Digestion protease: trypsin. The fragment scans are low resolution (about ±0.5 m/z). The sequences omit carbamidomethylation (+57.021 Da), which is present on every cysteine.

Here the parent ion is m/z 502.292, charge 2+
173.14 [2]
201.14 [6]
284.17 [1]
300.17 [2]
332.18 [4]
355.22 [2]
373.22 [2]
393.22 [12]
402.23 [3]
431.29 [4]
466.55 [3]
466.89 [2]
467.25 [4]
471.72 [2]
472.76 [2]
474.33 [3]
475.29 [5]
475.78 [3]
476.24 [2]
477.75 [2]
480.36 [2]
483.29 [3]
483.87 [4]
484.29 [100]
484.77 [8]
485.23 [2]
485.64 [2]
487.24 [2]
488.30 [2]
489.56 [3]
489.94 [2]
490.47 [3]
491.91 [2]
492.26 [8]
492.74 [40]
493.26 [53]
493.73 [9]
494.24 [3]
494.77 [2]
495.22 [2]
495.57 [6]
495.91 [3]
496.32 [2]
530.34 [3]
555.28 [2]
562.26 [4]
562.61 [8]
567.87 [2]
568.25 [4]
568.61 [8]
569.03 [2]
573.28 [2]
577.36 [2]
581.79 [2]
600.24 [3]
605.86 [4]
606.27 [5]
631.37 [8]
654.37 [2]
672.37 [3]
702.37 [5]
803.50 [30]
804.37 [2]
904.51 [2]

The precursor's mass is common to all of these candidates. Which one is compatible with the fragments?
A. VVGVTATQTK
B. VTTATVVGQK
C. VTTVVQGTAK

B, which is VTTATVVGQK. The counts of b and y ions that match are 3 for A, 13 for B and 5 for C.

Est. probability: 0.99
Marked peaks:
173.14 → a2
201.14 → b2
284.17 → b3-H2O
332.18 → y3
355.22 → b4-H2O
373.22 → b4
393.22 → y8-H2O^2+
402.23 → y8^2+
431.29 → y4
474.33 → b5
493.26 → p-H2O^2+
530.34 → y5
555.28 → b6-H2O
573.28 → b6
631.37 → y6
654.37 → b7-H2O
672.37 → b7
702.37 → y7
803.50 → y8
804.37 → y8 isotope